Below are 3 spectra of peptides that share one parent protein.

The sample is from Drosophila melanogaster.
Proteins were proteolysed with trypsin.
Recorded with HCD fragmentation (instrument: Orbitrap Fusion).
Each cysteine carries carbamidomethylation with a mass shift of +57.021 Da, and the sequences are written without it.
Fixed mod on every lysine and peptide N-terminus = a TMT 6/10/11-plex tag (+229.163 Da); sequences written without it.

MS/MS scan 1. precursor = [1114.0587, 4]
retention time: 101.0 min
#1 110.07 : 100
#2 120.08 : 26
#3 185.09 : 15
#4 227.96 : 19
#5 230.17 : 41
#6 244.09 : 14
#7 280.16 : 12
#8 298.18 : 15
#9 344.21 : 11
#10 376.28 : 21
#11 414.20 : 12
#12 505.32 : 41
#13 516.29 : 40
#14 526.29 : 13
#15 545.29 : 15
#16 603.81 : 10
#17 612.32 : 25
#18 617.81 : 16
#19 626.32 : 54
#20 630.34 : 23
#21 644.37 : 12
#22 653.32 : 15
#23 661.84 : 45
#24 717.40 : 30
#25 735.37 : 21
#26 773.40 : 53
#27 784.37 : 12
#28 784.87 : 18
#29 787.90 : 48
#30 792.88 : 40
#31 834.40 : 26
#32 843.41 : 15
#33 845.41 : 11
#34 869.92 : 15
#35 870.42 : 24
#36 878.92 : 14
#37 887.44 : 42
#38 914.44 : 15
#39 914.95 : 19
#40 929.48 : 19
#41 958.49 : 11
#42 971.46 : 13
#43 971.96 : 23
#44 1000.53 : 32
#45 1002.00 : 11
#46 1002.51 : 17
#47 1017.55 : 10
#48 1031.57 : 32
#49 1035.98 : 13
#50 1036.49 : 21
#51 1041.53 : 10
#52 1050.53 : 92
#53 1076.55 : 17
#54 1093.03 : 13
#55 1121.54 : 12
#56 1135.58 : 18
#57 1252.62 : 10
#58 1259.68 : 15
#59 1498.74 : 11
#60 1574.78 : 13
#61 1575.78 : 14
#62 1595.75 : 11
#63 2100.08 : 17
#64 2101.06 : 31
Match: NSNLDNLNHAFDTAANELGIPSLLDAEDIDSARPDEK (0.99)
Annotated peaks: 376.28 [y1], 505.32 [y2], 717.40 [y4], 1031.57 [y7], 516.29 [y7 2+], 1259.68 [y9], 630.34 [y9 2+], 1574.78 [y12], 787.90 [y12 2+], 845.41 [y13 2+], 958.49 [y15 2+], 1002.00 [y16 2+], 2100.08 [y17], 1050.53 [y17 2+], 1135.58 [y19 2+], 344.21 [b1], 545.29 [b3], 773.40 [b5], 887.44 [b6], 1000.53 [b7], 626.32 [b9 2+], 661.84 [b10 2+], 735.37 [b11 2+], 792.88 [b12 2+], 843.41 [b13 2+], 878.92 [b14 2+], 914.44 [b15 2+], 971.46 [b16 2+], 1035.98 [b17 2+], 1041.53 [y17-H2O 2+], 870.42 [b6-NH3], 617.81 [b9-NH3 2+], 653.32 [b10-NH3 2+], 784.37 [b12-NH3 2+], 834.40 [b13-H2O 2+], 869.92 [b14-H2O 2+], 185.09 [int(PS)], 244.09 [int(NE)], 280.16 [int(IPS-H2O)], 298.18 [int(IPS)], 414.20 [int(NELG)], 526.29 [int(PSLLD)], 110.07 [imm. H], 120.08 [imm. F], 230.17 [whole tag], 784.87 [b12-NH3 2+ 13C], 914.95 [b15 2+ 13C], 971.96 [b16 2+ 13C], 1002.51 [y16 2+ 13C], 1036.49 [b17 2+ 13C], 1575.78 [y12 13C]

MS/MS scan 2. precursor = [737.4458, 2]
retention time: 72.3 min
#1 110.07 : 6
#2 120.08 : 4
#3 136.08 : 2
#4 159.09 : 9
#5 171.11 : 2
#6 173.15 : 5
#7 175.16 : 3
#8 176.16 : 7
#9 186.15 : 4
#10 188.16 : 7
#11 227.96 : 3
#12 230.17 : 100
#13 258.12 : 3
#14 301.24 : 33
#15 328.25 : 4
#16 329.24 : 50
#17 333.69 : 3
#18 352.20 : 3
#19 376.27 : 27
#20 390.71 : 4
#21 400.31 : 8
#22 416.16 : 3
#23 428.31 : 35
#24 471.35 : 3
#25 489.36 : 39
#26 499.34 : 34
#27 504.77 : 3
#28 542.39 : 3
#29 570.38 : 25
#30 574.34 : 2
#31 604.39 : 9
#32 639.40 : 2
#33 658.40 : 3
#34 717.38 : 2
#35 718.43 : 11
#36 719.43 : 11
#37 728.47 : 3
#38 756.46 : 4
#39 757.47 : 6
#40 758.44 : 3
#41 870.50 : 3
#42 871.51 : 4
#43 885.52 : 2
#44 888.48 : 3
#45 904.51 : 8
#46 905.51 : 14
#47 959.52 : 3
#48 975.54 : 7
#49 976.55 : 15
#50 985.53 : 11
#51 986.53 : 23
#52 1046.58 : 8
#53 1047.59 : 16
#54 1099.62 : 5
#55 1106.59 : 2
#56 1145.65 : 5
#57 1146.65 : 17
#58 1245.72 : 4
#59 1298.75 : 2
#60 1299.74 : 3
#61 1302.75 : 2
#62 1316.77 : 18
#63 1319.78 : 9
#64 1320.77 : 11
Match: VVAAWNDLK (0.99)
Annotated peaks: 376.27 [y1], 489.36 [y2], 604.39 [y3], 718.43 [y4], 904.51 [y5], 975.54 [y6], 1046.58 [y7], 1145.65 [y8], 329.24 [b1], 428.31 [b2], 499.34 [b3], 570.38 [b4], 756.46 [b5], 870.50 [b6], 985.53 [b7], 301.24 [a1], 400.31 [a2], 471.35 [a3], 542.39 [a4], 728.47 [a5], 171.11 [int(VA)], 258.12 [int(AW)], 416.16 [int(WND)], 159.09 [imm. W], 230.17 [whole tag]

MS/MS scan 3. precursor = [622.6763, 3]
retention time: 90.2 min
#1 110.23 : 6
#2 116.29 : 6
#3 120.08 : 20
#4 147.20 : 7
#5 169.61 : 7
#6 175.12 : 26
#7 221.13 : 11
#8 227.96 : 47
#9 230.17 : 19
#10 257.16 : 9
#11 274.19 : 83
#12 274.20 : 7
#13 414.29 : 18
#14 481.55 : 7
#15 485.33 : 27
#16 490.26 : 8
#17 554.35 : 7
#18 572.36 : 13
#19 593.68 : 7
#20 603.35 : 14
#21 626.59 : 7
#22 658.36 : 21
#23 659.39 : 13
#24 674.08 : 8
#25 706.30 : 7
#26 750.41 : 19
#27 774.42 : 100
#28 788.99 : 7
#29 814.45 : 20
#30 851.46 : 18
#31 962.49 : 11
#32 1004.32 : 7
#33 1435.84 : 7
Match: LAASSDLQTFLTDVR (0.99)
Annotated peaks: 175.12 [y1], 274.19 [y2], 490.26 [y4], 603.35 [y5], 750.41 [y6], 851.46 [y7], 414.29 [b2], 485.33 [b3], 572.36 [b4], 659.39 [b5], 774.42 [b6], 257.16 [y2-NH3], 962.49 [y8-NH3], 554.35 [b4-H2O], 120.08 [imm. F], 230.17 [whole tag]

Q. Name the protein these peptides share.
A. Karst, isoform E (kst, A8JNJ6).